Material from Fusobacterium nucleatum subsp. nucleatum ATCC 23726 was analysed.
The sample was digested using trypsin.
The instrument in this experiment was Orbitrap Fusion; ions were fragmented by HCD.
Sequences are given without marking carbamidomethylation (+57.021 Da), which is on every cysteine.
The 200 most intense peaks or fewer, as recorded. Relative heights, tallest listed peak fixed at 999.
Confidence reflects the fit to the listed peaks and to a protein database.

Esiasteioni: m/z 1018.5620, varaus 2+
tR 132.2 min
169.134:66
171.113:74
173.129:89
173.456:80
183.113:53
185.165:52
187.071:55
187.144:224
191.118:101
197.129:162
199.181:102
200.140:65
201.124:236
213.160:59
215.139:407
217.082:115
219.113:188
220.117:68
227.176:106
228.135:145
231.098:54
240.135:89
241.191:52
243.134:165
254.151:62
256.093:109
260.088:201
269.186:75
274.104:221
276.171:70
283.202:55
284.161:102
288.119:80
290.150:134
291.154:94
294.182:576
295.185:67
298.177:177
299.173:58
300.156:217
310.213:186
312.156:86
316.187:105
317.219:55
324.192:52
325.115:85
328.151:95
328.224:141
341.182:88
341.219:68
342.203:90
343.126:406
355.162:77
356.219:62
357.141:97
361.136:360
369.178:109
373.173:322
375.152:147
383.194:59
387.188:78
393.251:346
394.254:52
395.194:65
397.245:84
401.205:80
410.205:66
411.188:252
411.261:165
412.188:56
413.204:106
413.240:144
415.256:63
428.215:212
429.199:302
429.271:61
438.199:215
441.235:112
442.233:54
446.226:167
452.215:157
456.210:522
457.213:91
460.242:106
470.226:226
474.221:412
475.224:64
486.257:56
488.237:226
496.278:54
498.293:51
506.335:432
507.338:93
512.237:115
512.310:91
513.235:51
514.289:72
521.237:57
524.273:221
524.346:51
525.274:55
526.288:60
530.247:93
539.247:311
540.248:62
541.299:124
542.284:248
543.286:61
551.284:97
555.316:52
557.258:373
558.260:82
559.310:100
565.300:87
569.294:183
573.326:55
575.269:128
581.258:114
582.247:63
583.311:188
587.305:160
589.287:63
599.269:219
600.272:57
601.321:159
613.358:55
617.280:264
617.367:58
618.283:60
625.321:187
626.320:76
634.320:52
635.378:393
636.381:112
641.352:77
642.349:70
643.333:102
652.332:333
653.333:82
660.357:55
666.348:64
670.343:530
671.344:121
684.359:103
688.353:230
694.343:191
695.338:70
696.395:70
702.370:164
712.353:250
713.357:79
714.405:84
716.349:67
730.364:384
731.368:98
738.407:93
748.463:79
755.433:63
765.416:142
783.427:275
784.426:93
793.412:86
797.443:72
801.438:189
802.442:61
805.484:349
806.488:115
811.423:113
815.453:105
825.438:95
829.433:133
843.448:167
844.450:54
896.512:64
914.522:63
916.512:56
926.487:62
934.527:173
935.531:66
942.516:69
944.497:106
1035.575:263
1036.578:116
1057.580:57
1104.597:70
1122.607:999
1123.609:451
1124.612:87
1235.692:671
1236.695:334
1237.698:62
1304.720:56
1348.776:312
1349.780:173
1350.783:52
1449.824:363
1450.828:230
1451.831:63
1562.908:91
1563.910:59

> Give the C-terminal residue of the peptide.
Residue: lysine (K).

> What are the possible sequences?
1. LSGDTLTLISTEGIELVFK, confident

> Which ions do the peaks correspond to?
173.129 a2, 183.113 b2-H2O, 201.124 b2, 240.135 b3-H2O, 256.093 internal GDT-H2O, 260.088 internal SGD, 274.104 internal GDT, 276.171 y2-H2O, 288.119 internal TEG, 294.182 y2, 295.185 y2 isotope, 298.177 internal TLT-H2O, 300.156 internal EGI, 310.213 internal LTL-H2O, 316.187 internal TLT, 324.192 internal ELV-H2O, 328.224 internal LTL, 342.203 internal ELV, 355.162 b4-H2O, 356.219 internal IEL, 361.136 internal SGDT, 373.173 b4, 375.152 internal STEG, 387.188 internal GDTL, 393.251 y3, 394.254 y3 isotope, 401.205 internal TEGI, 413.240 internal GIEL, 415.256 internal TLIS, 429.199 internal EGIE, 429.271 internal TLTL, 446.226 a5, 456.210 b5-H2O, 457.213 b5-H2O isotope, 474.221 b5, 475.224 b5 isotope, 506.335 y4, 507.338 y4 isotope, 559.310 a6, 569.294 b6-H2O, 587.305 b6, 617.367 y5-H2O, 635.378 y5, 636.381 y5 isotope, 660.357 a7, 670.343 b7-H2O, 671.344 b7-H2O isotope, 688.353 b7, 748.463 y6, 783.427 b8-H2O, 784.426 b8-H2O isotope, 801.438 b8, 802.442 b8 isotope, 805.484 y7, 806.488 y7 isotope, 896.512 b9-H2O, 914.522 b9, 916.512 y8-H2O, 934.527 y8, 935.531 y8 isotope, 1035.575 y9, 1036.578 y9 isotope, 1104.597 y10-H2O, 1122.607 y10, 1123.609 y10 isotope, 1124.612 y10 2nd isotope, 1235.692 y11, 1236.695 y11 isotope, 1237.698 y11 2nd isotope, 1348.776 y12, 1349.780 y12 isotope, 1350.783 y12 2nd isotope, 1449.824 y13, 1450.828 y13 isotope, 1451.831 y13 2nd isotope, 1562.908 y14, 1563.910 y14 isotope

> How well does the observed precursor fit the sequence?
Theoretical m/z 1018.5617; mass error +0.3 ppm.

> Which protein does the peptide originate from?
META domain protein (HMPREF0397_1592, D5REF7), residues 128 to 146.

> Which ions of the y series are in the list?
y2, y3, y4, y5, y6, y7, y8, y9, y10, y11, y12, y13 and y14.

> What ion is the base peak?
You are looking at y10 at m/z 1122.607, which corresponds to the last 10 residues (STEGIELVFK), charge 1+.